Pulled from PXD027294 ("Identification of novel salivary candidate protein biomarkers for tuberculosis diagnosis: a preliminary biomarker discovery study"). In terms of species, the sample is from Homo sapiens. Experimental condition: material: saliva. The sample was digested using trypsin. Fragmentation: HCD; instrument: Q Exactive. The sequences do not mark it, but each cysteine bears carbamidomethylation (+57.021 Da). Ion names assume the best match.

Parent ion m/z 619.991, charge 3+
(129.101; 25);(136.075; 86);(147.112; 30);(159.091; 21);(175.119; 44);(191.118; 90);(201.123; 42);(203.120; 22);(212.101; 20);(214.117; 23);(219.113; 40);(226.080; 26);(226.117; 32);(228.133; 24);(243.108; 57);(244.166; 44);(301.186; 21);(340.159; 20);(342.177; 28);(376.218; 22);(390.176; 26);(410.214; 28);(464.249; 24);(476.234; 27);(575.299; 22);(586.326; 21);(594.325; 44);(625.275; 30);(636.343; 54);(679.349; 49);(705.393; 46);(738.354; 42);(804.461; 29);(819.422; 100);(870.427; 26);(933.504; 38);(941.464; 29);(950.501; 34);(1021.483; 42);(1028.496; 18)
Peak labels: nothing assigned
Candidate: unknown
Measured neutral mass: 1856.951 Da